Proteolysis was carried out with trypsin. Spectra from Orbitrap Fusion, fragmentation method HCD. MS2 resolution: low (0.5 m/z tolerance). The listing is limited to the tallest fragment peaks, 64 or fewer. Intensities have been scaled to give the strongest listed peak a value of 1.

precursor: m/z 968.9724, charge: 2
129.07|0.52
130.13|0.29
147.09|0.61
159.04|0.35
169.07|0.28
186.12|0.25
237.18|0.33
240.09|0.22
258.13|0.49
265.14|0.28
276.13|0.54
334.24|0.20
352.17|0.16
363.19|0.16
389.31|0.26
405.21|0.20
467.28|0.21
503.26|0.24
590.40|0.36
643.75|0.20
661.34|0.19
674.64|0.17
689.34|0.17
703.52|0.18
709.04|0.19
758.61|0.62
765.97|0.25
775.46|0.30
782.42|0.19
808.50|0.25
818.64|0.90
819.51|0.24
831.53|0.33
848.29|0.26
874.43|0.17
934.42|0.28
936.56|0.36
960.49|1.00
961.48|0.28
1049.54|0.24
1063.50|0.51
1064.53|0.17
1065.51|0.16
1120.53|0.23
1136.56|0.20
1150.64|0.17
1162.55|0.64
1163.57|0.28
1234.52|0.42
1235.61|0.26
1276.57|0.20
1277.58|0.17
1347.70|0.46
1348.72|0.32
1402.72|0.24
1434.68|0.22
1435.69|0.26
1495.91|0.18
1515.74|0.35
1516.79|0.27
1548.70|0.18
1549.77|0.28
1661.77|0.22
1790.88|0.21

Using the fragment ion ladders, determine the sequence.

Precursor: m/z 968.9724; charge: 2+; neutral mass: 1935.930 Da.

Here is the y series, read from the C-terminus and starting from water plus a proton (19.018):
y1 147.09: +128.07 = K/Q
y2 276.13: +129.04 = E
y3 389.31: +113.18 = L/I
y4 503.26: +113.95 = N
y5 590.40: +87.14 = S
y6 661.34: +70.94 = A
y7 775.46: +114.12 = N
y8 874.43: +98.97 = V
y10 1150.64: +276.21 = perhaps E + F, or E + M(+15.99), or L/I + Y (order unknown)
Mass difference, last y ion to MH+: 786.30 = a gap (residues unknown)

b series (read from the N-terminus; start 1.007, a proton):
b? 934.42: +933.41 = a gap (residues unknown)
b? 1063.50: +129.08 = E
b? 1162.55: +99.05 = V
b? 1276.57: +114.02 = N
b? 1347.70: +71.13 = A
b? 1434.68: +86.98 = S
b? 1548.70: +114.02 = N
b? 1661.77: +113.07 = L/I
b? 1790.88: +129.11 = E
Remainder from the last b ion to MH+ minus water: 128.05 = K/Q

From b 934.42, y 1150.64 and the neutral mass: 147.12 = F

The steps fix {786.30}FEVNASNLE(K/Q), where a mass stands for residues that they leave open. I and L are not distinguished.

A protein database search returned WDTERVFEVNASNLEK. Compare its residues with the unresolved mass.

WDTERV accounts for the 786.30 gap (calc. 786.366).
Calculated mass 1935.933 Da; observed 1935.930 Da.

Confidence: 99%
Fragment matches:
* 129.07 = y1-H2O
* 147.09 = y1
* 258.13 = y2-H2O
* 276.13 = y2
* 389.31 = y3
* 503.26 = y4
* 590.40 = y5
* 661.34 = y6
* 703.52 = y12^2+
* 775.46 = y7
* 818.64 = y14^2+
* 831.53 = b14^2+
* 874.43 = y8
* 934.42 = b7
* 1063.50 = b8
* 1064.53 = b8 13C
* 1150.64 = y10
* 1162.55 = b9
* 1163.57 = b9 13C
* 1276.57 = b10
* 1277.58 = b10 13C
* 1347.70 = b11
* 1348.72 = b11 13C
* 1434.68 = b12
* 1548.70 = b13
* 1661.77 = b14
* 1790.88 = b15